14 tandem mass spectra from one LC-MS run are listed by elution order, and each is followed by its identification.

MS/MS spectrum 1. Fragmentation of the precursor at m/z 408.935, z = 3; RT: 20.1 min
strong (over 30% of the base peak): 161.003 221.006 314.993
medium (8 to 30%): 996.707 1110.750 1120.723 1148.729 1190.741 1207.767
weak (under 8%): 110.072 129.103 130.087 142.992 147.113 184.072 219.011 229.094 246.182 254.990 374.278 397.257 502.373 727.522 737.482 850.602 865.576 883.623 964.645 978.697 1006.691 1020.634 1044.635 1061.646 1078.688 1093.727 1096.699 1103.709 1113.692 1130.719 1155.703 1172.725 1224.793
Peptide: NNLRPKKKVK, 0.90
Mods: none
Calculated mass: 1223.7826 Da
Explained intensity: 15%
Protein's organism: Homo sapiens
Measured neutral mass: 1223.783 Da
Peak labels: 129.103 (y1-H2O) | 130.087 (y1-NH3) | 147.113 (y1) | 229.094 (b2) | 246.182 (y2) | 374.278 (y3) | 502.373 (y4) | 727.522 (y6) | 883.623 (y7) | 996.707 (y8) | 1078.688 (b9) | 1093.727 (y9-NH3) | 1110.750 (y9) | 1224.793 (precursor)

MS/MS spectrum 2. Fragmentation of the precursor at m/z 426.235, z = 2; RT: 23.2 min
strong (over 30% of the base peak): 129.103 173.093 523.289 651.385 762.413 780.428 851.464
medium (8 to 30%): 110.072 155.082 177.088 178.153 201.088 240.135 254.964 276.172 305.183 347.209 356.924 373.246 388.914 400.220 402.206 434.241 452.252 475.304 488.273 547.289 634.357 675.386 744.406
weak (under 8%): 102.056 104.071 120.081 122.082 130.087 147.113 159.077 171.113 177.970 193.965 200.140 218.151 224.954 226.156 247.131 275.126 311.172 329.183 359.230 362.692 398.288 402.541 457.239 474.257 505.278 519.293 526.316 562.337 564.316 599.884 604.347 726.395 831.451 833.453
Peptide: AEKAFKSA, 0.99
Mods: none
Calculated mass: 850.4549 Da
Explained intensity: 60%
Protein's organism: Homo sapiens
Measured neutral mass: 850.455 Da
Peak labels: 102.056 (immonium E) | 120.081 (immonium F) | 159.077 (y2-H2O) | 173.093 (a2) | 177.088 (y2) | 200.140 (internal KA) | 201.088 (b2) | 276.172 (internal FK) | 305.183 (y3) | 311.172 (b3-H2O) | 329.183 (b3) | 347.209 (internal KAF) | 400.220 (b4) | 434.241 (y4-H2O) | 452.252 (y4) | 475.304 (internal KAFK) | 505.278 (y5-H2O) | 519.293 (a5) | 523.289 (y5) | 547.289 (b5) | 634.357 (y6-NH3) | 651.385 (y6) | 675.386 (b6) | 744.406 (b7-H2O) | 762.413 (b7) | 780.428 (y7) | 851.464 (precursor)

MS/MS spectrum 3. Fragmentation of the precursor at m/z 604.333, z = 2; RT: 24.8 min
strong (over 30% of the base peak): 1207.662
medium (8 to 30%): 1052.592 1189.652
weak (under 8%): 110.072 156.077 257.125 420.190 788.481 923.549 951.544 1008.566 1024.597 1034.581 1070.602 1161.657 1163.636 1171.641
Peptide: KRFEKVYTH, 0.90
Mods: none
Calculated mass: 1206.6509 Da
Explained intensity: 87%
Protein's organism: Homo sapiens
Measured neutral mass: 1206.651 Da
Peak labels: 110.072 (immonium H) | 156.077 (y1) | 257.125 (y2) | 420.190 (y3) | 788.481 (b6) | 923.549 (a7) | 951.544 (b7) | 1024.597 (a8) | 1034.581 (b8-H2O) | 1052.592 (b8) | 1207.662 (precursor)

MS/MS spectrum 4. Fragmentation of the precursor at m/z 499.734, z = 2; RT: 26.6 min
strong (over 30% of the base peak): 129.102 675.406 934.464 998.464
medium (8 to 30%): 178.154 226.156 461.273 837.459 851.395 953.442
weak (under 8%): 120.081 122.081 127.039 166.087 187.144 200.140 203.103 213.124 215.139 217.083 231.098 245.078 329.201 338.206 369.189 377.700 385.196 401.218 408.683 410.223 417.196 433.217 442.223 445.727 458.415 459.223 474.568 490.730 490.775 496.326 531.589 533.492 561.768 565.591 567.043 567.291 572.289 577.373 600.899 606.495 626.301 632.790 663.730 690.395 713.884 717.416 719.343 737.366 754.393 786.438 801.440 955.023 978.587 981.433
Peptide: DEKKM[+15.9949]ANF, 0.90
Mods: oxidation on M5
Calculated mass: 997.4539 Da
Explained intensity: 35%
Protein's organism: Homo sapiens
Measured neutral mass: 997.453 Da
Peak labels: 120.081 (immonium F) | 166.087 (y1) | 217.083 (a2) | 245.078 (b2) | 369.189 (y6-NH3++) | 377.700 (y6++) | 408.683 (b7-NH3++) | 410.223 (y7-CH4SO++) | 417.196 (b7++) | 433.217 (y7-H2O++) | 442.223 (y7++) | 490.730 (precursor-H2O++) | 626.301 (y5) | 690.395 (y6-CH4SO) | 719.343 (b6) | 737.366 (y6-NH3) | 754.393 (y6) | 998.464 (precursor)

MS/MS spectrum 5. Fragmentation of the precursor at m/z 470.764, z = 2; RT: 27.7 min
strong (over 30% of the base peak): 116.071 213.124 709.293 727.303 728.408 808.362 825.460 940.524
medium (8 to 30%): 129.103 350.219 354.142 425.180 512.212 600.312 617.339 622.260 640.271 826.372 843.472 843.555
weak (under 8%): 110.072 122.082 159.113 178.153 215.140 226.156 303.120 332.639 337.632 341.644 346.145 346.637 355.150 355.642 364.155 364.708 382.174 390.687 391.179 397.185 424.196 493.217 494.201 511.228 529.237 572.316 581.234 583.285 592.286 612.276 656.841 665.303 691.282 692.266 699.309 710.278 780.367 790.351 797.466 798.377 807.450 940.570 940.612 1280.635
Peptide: GERSGLKPP, 0.85
Mods: none
Calculated mass: 939.5138 Da
Explained intensity: 46%
Protein's organism: Homo sapiens
Measured neutral mass: 939.513 Da
Peak labels: 116.071 (y1) | 213.124 (y2) | 364.708 (b7++) | 572.316 (a6) | 583.285 (b6-NH3) | 600.312 (b6) | 728.408 (b7) | 797.466 (a8) | 807.450 (b8-H2O) | 825.460 (b8) | 940.524 (precursor)

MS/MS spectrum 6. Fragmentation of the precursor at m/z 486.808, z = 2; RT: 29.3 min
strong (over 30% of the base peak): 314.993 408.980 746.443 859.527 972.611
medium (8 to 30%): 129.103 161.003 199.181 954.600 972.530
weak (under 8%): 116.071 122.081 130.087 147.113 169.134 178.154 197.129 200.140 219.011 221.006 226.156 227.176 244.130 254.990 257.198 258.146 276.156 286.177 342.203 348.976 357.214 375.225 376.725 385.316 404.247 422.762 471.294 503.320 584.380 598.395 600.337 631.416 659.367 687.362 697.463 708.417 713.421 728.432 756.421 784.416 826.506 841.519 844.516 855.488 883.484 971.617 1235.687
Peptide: ILDKKVEK, 0.99
Mods: none
Calculated mass: 971.6015 Da
Explained intensity: 53%
Measured neutral mass: 971.601 Da
Peak labels: 129.103 (y1-H2O) | 130.087 (y1-NH3) | 147.113 (y1) | 199.181 (a2) | 227.176 (b2) | 258.146 (y2-H2O) | 276.156 (y2) | 342.203 (b3) | 357.214 (y3-H2O) | 375.225 (y3) | 471.294 (internal DKKV) | 503.320 (y4) | 598.395 (b5) | 631.416 (y5) | 697.463 (b6) | 728.432 (y6-H2O) | 746.443 (y6) | 826.506 (b7) | 841.519 (y7-H2O) | 859.527 (y7) | 972.611 (precursor)

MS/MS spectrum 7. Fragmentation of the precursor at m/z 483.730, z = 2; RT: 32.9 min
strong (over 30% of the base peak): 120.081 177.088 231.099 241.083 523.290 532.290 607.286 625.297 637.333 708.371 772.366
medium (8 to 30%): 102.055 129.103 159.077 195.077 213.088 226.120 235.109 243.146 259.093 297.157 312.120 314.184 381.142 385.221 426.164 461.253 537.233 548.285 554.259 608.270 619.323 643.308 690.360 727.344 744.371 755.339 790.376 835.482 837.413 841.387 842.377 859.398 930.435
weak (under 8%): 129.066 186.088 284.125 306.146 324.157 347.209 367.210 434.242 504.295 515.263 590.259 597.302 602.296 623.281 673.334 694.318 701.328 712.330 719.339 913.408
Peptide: EEANKAFSA, 0.99
Mods: none
Calculated mass: 965.4454 Da
Explained intensity: 70%
Protein's organism: Homo sapiens
Measured neutral mass: 965.445 Da
Peak labels: 102.055 (a1) | 120.081 (immonium F) | 159.077 (y2-H2O) | 177.088 (y2) | 186.088 (internal AN) | 231.099 (a2) | 235.109 (internal FS) | 241.083 (b2-H2O) | 243.146 (internal NK) | 259.093 (b2) | 306.146 (y3-H2O) | 312.120 (b3-H2O) | 314.184 (internal ANK) | 324.157 (y3) | 347.209 (internal KAF) | 385.221 (internal ANKA) | 426.164 (b4-H2O) | 434.242 (internal KAFS) | 461.253 (internal NKAF) | 523.290 (y5) | 554.259 (b5-H2O) | 619.323 (y6-H2O) | 625.297 (b6-H2O) | 637.333 (y6) | 643.308 (b6) | 690.360 (y7-H2O) | 708.371 (y7) | 772.366 (b7-H2O) | 790.376 (b7) | 837.413 (y8) | 859.398 (b8-H2O)

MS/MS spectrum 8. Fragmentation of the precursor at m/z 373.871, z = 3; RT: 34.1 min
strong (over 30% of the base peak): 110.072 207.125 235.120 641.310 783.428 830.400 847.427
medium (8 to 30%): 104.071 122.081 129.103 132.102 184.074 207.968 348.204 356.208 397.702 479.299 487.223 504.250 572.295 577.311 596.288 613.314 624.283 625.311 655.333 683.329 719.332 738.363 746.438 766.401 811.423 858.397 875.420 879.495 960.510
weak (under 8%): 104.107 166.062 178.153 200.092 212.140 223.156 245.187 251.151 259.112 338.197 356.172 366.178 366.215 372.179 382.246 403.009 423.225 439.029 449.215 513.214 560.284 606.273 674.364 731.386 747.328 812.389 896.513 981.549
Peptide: KM[+15.9949]LDHPHII, 0.99
Mods: oxidation on M2
Calculated mass: 1118.5907 Da
Explained intensity: 44%
Protein's organism: Homo sapiens
Measured neutral mass: 1118.591 Da
Peak labels: 110.072 (immonium H) | 132.102 (y1) | 212.140 (b2-CH4SO) | 245.187 (y2) | 259.112 (b2-NH3) | 348.204 (internal PHI) | 366.178 (internal LDH) | 372.179 (internal HPH) | 382.246 (y3) | 479.299 (y4) | 487.223 (b4-NH3) | 504.250 (b4) | 513.214 (internal M[+15.9949]LDH) | 577.311 (b5-CH4SO) | 613.314 (a5) | 624.283 (b5-NH3) | 641.310 (b5) | 674.364 (b6-CH4SO) | 731.386 (y6) | 738.363 (b6) | 811.423 (b7-CH4SO) | 847.427 (a7) | 858.397 (b7-NH3) | 875.420 (b7)

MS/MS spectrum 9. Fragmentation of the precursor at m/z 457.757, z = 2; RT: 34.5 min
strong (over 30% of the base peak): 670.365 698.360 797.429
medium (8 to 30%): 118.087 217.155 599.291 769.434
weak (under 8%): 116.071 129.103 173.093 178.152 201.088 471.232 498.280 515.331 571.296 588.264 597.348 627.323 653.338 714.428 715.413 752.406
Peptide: AENRGAVVV, 0.99
Mods: none
Calculated mass: 913.4981 Da
Explained intensity: 92%
Protein's organism: Homo sapiens
Measured neutral mass: 913.499 Da
Peak labels: 118.087 (y1) | 173.093 (a2) | 201.088 (b2) | 217.155 (y2) | 471.232 (b4) | 571.296 (a6) | 599.291 (b6) | 670.365 (a7) | 698.360 (b7) | 714.428 (y7) | 769.434 (a8) | 797.429 (b8)

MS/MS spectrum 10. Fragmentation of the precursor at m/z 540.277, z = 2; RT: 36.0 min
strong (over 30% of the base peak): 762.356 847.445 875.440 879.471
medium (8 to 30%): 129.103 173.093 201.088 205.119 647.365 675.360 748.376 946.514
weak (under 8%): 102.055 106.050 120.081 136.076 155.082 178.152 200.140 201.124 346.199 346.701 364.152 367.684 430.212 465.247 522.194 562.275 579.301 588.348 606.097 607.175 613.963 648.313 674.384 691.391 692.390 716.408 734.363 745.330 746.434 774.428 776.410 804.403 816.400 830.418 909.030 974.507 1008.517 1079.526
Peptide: AEYQRNIVS, 0.99
Mods: none
Calculated mass: 1078.5407 Da
Explained intensity: 78%
Protein's organism: Homo sapiens
Measured neutral mass: 1078.539 Da
Peak labels: 102.055 (immonium E) | 106.050 (y1) | 136.076 (immonium Y) | 173.093 (a2) | 201.088 (b2) | 205.119 (y2) | 364.152 (b3) | 562.275 (internal YQRN) | 588.348 (y5) | 648.313 (b5) | 716.408 (y6) | 734.363 (a6) | 745.330 (b6-NH3) | 762.356 (b6) | 847.445 (a7) | 875.440 (b7) | 879.471 (y7) | 946.514 (a8) | 974.507 (b8) | 1008.517 (y8)

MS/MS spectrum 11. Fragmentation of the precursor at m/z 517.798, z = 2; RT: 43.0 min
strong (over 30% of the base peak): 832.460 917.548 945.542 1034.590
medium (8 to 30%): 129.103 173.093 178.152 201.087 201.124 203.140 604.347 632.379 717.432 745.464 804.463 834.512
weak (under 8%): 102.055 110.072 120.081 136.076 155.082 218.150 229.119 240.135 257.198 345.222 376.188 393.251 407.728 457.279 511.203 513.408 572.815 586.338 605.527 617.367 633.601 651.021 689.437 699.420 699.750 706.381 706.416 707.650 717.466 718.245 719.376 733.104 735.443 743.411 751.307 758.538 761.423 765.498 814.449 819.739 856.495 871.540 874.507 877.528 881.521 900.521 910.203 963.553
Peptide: AEKKFIDIA, 0.99
Mods: none
Calculated mass: 1033.5808 Da
Explained intensity: 77%
Protein's organism: Homo sapiens
Measured neutral mass: 1033.581 Da
Peak labels: 102.055 (immonium E) | 120.081 (immonium F) | 173.093 (a2) | 201.087 (b2) | 201.124 (internal ID-CO) | 203.140 (y2) | 229.119 (internal ID) | 257.198 (internal KK) | 376.188 (internal FID) | 407.728 (b7-H2O++) | 457.279 (b4) | 586.338 (b5-H2O) | 604.347 (b5) | 689.437 (a6) | 699.420 (b6-H2O) | 706.416 (y6) | 717.432 (b6) | 804.463 (a7) | 814.449 (b7-H2O) | 832.460 (b7) | 834.512 (y7) | 917.548 (a8) | 945.542 (b8) | 963.553 (y8) | 1034.590 (precursor)

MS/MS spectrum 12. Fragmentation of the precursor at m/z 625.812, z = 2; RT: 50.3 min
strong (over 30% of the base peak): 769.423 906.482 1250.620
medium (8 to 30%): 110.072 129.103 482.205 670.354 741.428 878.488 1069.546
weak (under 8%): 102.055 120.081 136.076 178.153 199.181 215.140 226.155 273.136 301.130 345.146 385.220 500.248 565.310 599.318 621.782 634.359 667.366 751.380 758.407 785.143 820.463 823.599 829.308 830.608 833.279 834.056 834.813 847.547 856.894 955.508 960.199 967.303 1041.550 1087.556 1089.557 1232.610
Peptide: RLDDVAVHYY, 0.99
Mods: none
Calculated mass: 1249.6091 Da
Explained intensity: 86%
Protein's organism: Homo sapiens
Measured neutral mass: 1249.609 Da
Peak labels: 110.072 (immonium H) | 136.076 (immonium Y) | 273.136 (internal HY-CO) | 301.130 (internal HY) | 345.146 (y2) | 385.220 (b3) | 482.205 (y3) | 500.248 (b4) | 599.318 (b5) | 670.354 (b6) | 741.428 (a7) | 751.380 (y6) | 769.423 (b7) | 878.488 (a8) | 906.482 (b8) | 1041.550 (a9) | 1069.546 (b9) | 1250.620 (precursor)

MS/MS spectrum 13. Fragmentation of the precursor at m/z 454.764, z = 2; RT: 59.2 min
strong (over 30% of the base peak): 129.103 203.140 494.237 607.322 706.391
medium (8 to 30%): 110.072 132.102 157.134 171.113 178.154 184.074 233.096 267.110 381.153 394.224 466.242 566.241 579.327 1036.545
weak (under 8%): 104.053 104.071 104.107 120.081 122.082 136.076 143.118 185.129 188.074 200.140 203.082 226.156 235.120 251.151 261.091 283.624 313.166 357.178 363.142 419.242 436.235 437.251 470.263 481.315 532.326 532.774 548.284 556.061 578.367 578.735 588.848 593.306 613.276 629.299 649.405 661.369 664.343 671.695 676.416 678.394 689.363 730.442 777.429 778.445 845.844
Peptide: HENIIVAI, 0.99
Mods: none
Calculated mass: 907.5127 Da
Explained intensity: 59%
Protein's organism: Homo sapiens
Measured neutral mass: 907.513 Da
Peak labels: 110.072 (immonium H) | 132.102 (y1) | 143.118 (internal VA-CO) | 171.113 (internal VA) | 185.129 (y2-H2O) | 203.140 (y2) | 267.110 (b2) | 357.178 (internal ENI) | 363.142 (b3-H2O) | 381.153 (b3) | 466.242 (a4) | 470.263 (internal ENII) | 494.237 (b4) | 579.327 (a5) | 607.322 (b5) | 678.394 (a6) | 689.363 (b6-NH3) | 706.391 (b6) | 777.429 (b7)

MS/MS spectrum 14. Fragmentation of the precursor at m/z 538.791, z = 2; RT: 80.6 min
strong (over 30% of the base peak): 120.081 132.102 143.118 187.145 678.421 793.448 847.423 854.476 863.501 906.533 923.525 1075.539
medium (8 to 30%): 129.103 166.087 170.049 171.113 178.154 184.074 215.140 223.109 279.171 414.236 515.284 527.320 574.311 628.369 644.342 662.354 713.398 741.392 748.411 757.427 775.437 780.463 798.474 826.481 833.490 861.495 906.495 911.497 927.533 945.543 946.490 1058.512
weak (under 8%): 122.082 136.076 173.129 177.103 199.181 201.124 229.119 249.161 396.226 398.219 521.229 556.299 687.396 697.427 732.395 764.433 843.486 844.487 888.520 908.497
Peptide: NEIRDLLGF, 0.90
Mods: none
Calculated mass: 1075.5662 Da
Explained intensity: 16%
Protein's organism: Homo sapiens
Measured neutral mass: 1075.567 Da
Peak labels: 120.081 (immonium F) | 166.087 (y1) | 223.109 (y2) | 713.398 (a6) | 741.392 (b6) | 826.481 (a7) | 833.490 (y7) | 854.476 (b7) | 911.497 (b8)

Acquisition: The sample analysed here came from Homo sapiens. Immunopeptidomics of HLA class I peptides from HCT116 colon cancer cells treated with the PRMT5 inhibitor T1-44 or DMSO vehicle. The aim is to find retained-intron-derived peptides presented on MHC class I after PRMT5 inhibition. HLA class I complexes immunoprecipitated with W6/32 antibody, eluted with acetic acid, peptides separated on ProSwift RP-1S into two pooled fractions (even/odd), label-free, Orbitrap Fusion Lumos. Protease digestion: not performed. Recorded on Orbitrap Fusion Lumos.